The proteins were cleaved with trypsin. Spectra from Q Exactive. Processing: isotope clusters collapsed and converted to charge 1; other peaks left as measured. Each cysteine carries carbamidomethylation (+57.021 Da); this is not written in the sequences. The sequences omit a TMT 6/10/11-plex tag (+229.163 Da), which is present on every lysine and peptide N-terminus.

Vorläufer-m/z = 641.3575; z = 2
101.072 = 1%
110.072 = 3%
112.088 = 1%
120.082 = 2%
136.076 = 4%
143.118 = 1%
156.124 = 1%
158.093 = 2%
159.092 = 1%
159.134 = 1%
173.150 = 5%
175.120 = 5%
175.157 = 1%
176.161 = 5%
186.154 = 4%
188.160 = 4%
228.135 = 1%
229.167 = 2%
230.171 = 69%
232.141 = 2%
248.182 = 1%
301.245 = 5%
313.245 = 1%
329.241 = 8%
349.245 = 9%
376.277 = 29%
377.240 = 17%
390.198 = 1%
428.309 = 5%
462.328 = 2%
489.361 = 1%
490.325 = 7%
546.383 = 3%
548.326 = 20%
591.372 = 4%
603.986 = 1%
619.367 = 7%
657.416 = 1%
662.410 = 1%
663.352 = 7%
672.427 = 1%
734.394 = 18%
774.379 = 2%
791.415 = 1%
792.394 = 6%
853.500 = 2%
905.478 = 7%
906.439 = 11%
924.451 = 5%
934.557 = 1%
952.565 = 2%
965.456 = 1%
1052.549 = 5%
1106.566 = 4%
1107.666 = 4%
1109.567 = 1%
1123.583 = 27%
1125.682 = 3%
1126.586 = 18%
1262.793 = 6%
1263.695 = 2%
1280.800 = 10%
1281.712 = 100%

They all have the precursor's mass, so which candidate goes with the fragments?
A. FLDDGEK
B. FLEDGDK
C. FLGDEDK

B. Matches among the b and y ions: 6 for A, 11 for B and 7 for C.

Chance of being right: 99%
Annotated peaks: 376.277 y1; 548.326 y3; 663.352 y4; 792.394 y5; 905.478 y6; 377.240 b1; 490.325 b2; 619.367 b3; 734.394 b4; 791.415 b5; 906.439 b6; 774.379 y5-H2O; 349.245 a1; 462.328 a2; 591.372 a3; 1281.712 p; 120.082 immonium F; 230.171 cleaved tag